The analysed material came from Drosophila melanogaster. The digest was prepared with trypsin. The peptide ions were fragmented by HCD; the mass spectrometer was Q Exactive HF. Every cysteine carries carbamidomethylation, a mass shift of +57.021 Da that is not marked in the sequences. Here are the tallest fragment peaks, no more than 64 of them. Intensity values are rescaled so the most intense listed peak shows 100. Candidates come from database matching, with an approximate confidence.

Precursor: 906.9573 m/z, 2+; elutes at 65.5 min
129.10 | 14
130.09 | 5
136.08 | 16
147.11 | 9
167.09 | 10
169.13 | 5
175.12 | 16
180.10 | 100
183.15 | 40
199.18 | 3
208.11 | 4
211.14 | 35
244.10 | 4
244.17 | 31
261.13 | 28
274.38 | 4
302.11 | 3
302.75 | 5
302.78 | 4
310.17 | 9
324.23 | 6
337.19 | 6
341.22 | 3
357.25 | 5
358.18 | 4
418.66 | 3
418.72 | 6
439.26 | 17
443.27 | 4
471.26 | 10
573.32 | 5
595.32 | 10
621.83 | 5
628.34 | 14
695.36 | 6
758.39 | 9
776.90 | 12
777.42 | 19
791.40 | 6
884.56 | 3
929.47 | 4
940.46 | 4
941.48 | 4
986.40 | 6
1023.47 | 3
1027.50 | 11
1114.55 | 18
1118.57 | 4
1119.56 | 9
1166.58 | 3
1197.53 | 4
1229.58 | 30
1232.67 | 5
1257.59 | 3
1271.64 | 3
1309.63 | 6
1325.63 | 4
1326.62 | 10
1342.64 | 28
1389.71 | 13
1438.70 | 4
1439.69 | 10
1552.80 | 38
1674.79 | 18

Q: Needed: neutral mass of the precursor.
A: A neutral mass of 1811.900 Da follows from (m/z − 1.00728) × 2.

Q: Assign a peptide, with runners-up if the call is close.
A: {"LM[Oxidation]PLIDSSYGFSELPK": "99%"}

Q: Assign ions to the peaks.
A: 147.11 = y1, 244.17 = y2, 357.25 = y3, 573.32 = y5, 777.42 = y7, 1027.50 = y9, 1114.55 = y10, 1229.58 = y11, 1342.64 = y12, 1552.80 = y14, 776.90 = y14++, 261.13 = b2, 358.18 = b3, 471.26 = b4, 129.10 = y1-H2O, 130.09 = y1-NH3, 1325.63 = y12-NH3, 1438.70 = y13-NH3, 1309.63 = b12-H2O, 443.27 = a4, 324.23 = int PLI, 439.26 = int PLID, 136.08 = Imm-Y

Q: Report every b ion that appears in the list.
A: b2, b3 and b4.